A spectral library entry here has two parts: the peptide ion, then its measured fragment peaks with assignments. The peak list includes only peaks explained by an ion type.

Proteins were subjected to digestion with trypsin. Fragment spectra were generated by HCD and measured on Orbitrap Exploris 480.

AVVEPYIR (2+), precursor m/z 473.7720
102.0550	5	imm. E
136.0756	15	imm. Y
143.1178	97	a2
171.1126	57	b2
171.1494	5	internal-VV-CO
175.1186	17	y1
199.1445	4	internal-VV
201.1231	20	internal-VE-CO
229.1176	21	internal-VE
261.1243	3	internal-PY
270.1807	12	b3
271.1765	3	y2-NH3
274.6623	12	y4^2
288.2018	3	y2
451.2676	3	y3
531.2927	5	y4-NH3
548.3182	100	y4
659.3531	6	y5-H2O
677.3608	38	y5
776.4289	85	y6
Assignment confidence: secure

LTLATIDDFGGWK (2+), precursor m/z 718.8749
120.0807	32	imm. F
129.1021	33	y1-H2O
147.1125	20	y1
157.1325	16	internal-LA-CO
159.0912	16	imm. W
173.0919	18	internal-AT
185.1287	23	internal-LA
187.1438	88	a2
197.1283	52	b2-H2O
215.1386	91	b2
268.1656	13	internal-TLA-H2O
286.1743	23	internal-TLA
310.2120	75	b3-H2O
328.2258	15	b3
333.1905	12	y2
390.2146	11	y3
399.2599	13	b4
447.2354	20	y4
594.3046	23	y5
709.3355	18	y6
824.3559	56	y7
937.4438	53	y8
1038.4872	98	y9
1091.5160	13	y10-H2O
1109.5261	100	y10
1222.6075	43	y11
1323.6542	12	y12
Assignment confidence: secure